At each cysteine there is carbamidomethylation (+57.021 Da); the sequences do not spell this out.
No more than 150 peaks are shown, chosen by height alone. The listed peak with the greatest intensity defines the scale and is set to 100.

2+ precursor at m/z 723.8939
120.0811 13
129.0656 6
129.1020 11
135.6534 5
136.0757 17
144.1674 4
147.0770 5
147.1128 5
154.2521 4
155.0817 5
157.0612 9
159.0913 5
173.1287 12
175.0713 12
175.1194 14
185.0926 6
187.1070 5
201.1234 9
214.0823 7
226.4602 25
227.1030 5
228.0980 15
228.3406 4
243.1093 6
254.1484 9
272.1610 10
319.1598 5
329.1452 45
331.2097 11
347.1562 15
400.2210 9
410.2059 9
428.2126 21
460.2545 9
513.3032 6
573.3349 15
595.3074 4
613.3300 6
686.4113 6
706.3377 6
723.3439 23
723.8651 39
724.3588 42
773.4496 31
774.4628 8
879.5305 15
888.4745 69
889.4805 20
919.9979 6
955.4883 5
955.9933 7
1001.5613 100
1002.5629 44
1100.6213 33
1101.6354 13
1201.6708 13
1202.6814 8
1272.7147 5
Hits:
- SSATVLDSIIEGVR [very strong, 99%]
Modified residues: none; Mass error: +0.5 ppm; Explained intensity: 62%; Backbone bonds with an ion: 11 of 13
Fragment ions: 147.0770: a2, 157.0612: b2-H2O, 173.1287: internal TV-CO, 175.0713: b2, 175.1194: y1, 201.1234: internal TV, 228.0980: b3-H2O, 254.1484: internal ATV-H2O, 272.1610: internal ATV, 319.1598: a4, 329.1452: b4-H2O, 331.2097: y3, 347.1562: b4, 428.2126: b5-H2O, 460.2545: y4, 573.3349: y5, 686.4113: y6, 773.4496: y7, 888.4745: y8, 889.4805: y8 iso1, 1001.5613: y9, 1002.5629: y9 iso1, 1100.6213: y10, 1201.6708: y11, 1202.6814: y11 iso1, 1272.7147: y12

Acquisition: Conditions of this sample: organism: Mycobacterium smegmatis; material: cell lysate immunoprecipitate; treatment: anti-FLAG pull-down; time: 12 h growth. Digest: trypsin. Fragmentation: HCD; instrument: orbitrap.